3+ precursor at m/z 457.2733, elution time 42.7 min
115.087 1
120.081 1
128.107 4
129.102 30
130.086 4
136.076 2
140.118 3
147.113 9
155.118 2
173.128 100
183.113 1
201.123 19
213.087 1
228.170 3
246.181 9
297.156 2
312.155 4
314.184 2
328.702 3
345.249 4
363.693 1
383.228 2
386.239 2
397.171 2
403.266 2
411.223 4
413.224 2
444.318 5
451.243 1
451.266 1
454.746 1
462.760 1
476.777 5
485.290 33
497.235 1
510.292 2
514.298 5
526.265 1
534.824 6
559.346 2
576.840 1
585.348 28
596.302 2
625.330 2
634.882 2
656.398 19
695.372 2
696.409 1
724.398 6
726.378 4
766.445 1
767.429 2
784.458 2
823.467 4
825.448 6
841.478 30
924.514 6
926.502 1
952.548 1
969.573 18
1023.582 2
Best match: TVTVKGQPDVVVK
P(correct): 0.99
Competing matches: nothing close
Molecular formula: C61H108N16O19; Calculated monoisotopic mass: 1368.7977 Da; Precursor error: +0.3 ppm; From protein: Acetyl-CoA acetyltransferase, mitochondrial (ACAT1, P24752); Residues: 239-251; Species: Homo sapiens; Measured neutral mass: 1368.798 Da
Explained peaks:
y3 2+ 173.128
y9 2+ 485.290
y1-H2O 129.102
y8 841.478
y11 2+ 585.348
y6 656.398
b2 201.123
y9 969.573
y2 246.181
y1 147.113
y10 2+ 534.824
y4 444.318
y9-NH3 2+ 476.777
y8-H2O 823.467
y1-NH3 130.086
int(PDVV) 411.223
y3 345.249
int(PDV) 312.155
y6 2+ 328.702
y2-H2O 228.170
y12 2+ 634.882
int(PDVVV) 510.292
y7-NH3 767.429
int(KGQ) 314.184
y7 784.458
b4-H2O 383.228
int(TVKG) 386.239
y5 559.346
int(PD) 213.087
y11-NH3 2+ 576.840
b9-H2O 2+ 454.746
b7-H2O 696.409
precursor-H2O 3+ 451.266
y9-NH3 952.548
b9 926.502
b2-H2O 183.113
y7-H2O 766.445

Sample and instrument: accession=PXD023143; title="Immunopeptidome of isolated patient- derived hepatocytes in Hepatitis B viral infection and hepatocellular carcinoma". This one is from Homo sapiens. Conditions of this sample: extract: HLA-I bound peptides (immunoprecipitation). Protease: none. Spectra were recorded on Orbitrap Fusion Lumos using HCD fragmentation.